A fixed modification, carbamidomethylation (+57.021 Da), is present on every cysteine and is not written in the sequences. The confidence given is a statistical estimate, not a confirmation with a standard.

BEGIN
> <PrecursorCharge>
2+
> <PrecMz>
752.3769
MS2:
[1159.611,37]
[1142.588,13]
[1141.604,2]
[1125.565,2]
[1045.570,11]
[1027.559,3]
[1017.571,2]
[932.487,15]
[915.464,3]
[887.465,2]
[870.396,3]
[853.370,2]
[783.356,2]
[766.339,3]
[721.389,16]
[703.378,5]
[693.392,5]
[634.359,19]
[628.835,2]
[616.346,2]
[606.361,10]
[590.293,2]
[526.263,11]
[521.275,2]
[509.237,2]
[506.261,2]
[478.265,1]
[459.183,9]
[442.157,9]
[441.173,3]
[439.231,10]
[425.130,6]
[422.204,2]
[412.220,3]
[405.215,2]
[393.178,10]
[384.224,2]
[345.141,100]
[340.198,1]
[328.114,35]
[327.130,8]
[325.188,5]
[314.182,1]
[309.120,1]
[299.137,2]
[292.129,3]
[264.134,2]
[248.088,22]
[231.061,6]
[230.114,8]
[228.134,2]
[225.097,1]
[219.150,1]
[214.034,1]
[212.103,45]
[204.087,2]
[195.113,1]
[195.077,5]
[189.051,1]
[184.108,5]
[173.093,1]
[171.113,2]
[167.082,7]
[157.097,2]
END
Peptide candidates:
1. KTQYISPNLNPND - near certain, 99%
Mods: none | Precursor mass error: +1.8 ppm | Source protein: Telomerase protein component 1 (Tep1, P97499) | Protein positions: 827-839 | Protein's organism: Mus musculus | Order taken from the database: K1-Y4, P7-N8, N12-D13
Fragment ions: 184.108 [int(PN-CO)]; 212.103 [int(PN)]; 228.134 [int(NL)]; 230.114 [int(TQ)]; 231.061 [y2-NH3]; 248.088 [y2]; 264.134 [int(QY-CO)]; 292.129 [int(QY)]; 299.137 [int(SPN)]; 325.188 [int(PNL)]; 327.130 [y3-H2O]; 328.114 [y3-NH3]; 340.198 [b3-H2O]; 345.141 [y3]; 393.178 [int(TQY)]; 405.215 [int(QYI)]; 412.220 [int(ISPN)]; 439.231 [int(PNLN)]; 441.173 [y4-H2O]; 442.157 [y4-NH3]; 459.183 [y4]; 506.261 [int(TQYI)]; 521.275 [b4]; 606.361 [a5]; 616.346 [b5-H2O]; 628.835 [b11^2+]; 634.359 [b5]; 693.392 [a6]; 703.378 [b6-H2O]; 721.389 [b6]; 766.339 [y7-NH3]; 853.370 [y8-NH3]; 870.396 [y8]; 915.464 [b8-NH3]; 932.487 [b8]; 1017.571 [a9]; 1027.559 [b9-H2O]; 1045.570 [b9]; 1141.604 [b10-H2O]; 1142.588 [b10-NH3]; 1159.611 [b10]

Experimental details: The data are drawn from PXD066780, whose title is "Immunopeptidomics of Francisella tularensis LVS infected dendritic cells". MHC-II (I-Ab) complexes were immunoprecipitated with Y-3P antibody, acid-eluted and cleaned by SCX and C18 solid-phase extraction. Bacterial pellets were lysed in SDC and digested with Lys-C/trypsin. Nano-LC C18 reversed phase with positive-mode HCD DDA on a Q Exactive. Was there a digestion step? No, the peptides were measured without protease treatment. Instrument of acquisition: Q Exactive.